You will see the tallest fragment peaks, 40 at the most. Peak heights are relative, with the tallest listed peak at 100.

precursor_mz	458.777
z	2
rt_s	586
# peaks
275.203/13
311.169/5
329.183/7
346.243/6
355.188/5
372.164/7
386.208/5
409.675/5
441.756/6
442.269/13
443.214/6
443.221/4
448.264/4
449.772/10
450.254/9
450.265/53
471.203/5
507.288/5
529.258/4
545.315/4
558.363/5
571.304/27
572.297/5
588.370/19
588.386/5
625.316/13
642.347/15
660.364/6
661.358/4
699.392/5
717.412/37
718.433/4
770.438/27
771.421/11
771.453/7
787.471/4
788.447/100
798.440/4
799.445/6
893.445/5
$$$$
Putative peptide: KAELEAKK
Confidence: 0.99
Runners-up: none found
Calculated monoisotopic mass: 915.5389 Da
Share of listed intensity explained: 77%
Backbone bonds with an ion: 7 of 7
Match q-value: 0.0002
Organism: Candidatus Lokiarchaeum
Measured neutral mass: 915.539 Da
Stretches of unproven order: none
What each peak is:
275.203  y2
311.169  b3-H2O
329.183  b3
346.243  y3
386.208  y7-NH3++
442.269  b4
443.214  int AELE
449.772  parent-H2O++
450.265  parent-NH3++
571.304  b5
588.370  y5
625.316  b6-NH3
642.347  b6
699.392  y6-H2O
717.412  y6
770.438  b7
771.421  y7-NH3
788.447  y7

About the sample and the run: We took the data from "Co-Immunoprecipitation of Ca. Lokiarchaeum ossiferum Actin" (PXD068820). The biological source of the sample is Candidatus Lokiarchaeum ossiferum. Sample conditions: material: formaldehyde-crosslinked cell lysate; treatment: anti-Lokiactin antibody pull-down; extract: immunoprecipitation, on-bead digest. Cleavage enzyme: trypsin. The peptides were measured on timsTOF HT.